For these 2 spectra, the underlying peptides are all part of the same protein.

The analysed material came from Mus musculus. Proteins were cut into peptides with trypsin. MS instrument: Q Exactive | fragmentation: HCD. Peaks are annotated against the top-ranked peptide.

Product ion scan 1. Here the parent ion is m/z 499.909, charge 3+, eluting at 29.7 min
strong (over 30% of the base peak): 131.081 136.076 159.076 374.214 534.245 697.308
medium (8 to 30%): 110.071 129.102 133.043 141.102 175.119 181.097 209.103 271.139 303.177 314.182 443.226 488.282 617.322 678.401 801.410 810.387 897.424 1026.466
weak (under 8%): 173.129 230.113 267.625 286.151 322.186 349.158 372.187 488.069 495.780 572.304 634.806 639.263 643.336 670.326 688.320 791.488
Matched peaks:
175.119,y1 +R
303.177,y2 +Q
374.214,y3 +A
534.245,y4 +C[Carbamidomethyl]
267.625,y4++
697.308,y5 +Y
349.158,y5++
810.387,y6 +L
897.424,y7 +S
1026.466,y8 +E
634.806,y9++ +K[GG]
670.326,y10++ +A
159.076,b2 +SA
230.113,b3 +A
688.320,b6 +K[GG]ES
801.410,b7 +L
286.151,y2-NH3
131.081,a2
314.182,internal AK[GG]
372.187,internal K[GG]E
443.226,internal AK[GG]E
572.304,internal K[GG]ESL
133.043,C(cam) immonium
136.076,Y immonium
Candidate: SAAK[GG]ESLYC[Carbamidomethyl]AQR (99%)

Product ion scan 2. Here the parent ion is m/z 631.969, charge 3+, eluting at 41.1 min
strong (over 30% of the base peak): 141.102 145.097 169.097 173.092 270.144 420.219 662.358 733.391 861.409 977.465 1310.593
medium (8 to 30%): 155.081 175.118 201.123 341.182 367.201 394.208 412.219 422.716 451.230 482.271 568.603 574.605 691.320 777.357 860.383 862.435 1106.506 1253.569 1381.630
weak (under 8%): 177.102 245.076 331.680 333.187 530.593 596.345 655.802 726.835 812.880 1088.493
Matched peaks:
175.118,y1 +R
333.187,y3 +SA
420.219,y4 +S
662.358,y5 +K[GG]
331.680,y5++
733.391,y6 +A
367.201,y6++
862.435,y7 +E
977.465,y8 +D
1106.506,y9 +E
1253.569,y10 +F
1310.593,y11 +G
655.802,y11++
1381.630,y12 +A
691.320,y12++
726.835,y13++ +A
777.357,y14++ +T
812.880,y15++ +A
861.409,y16++ +P
574.605,y16+++
173.092,b2 +AT
270.144,b3 +P
341.182,b4 +A
860.383,b17++
422.716,y7-H2O++
1088.493,y9-H2O
155.081,b2-H2O
145.097,a2
141.102,internal PA-CO
169.097,internal PA
245.076,internal ED
412.219,internal PATAA
Candidate: ATPATAAGFEDEAK[GG]SSAR (99%)

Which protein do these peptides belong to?
Sterol regulatory element-binding protein 2 (Srebf2, Q3U1N2).

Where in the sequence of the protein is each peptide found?
ATPATAAGFEDEAKSSAR (636-653), SAAKESLYCAQR (768-779).

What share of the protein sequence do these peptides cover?
3% coverage, from 30 of 1130 residues.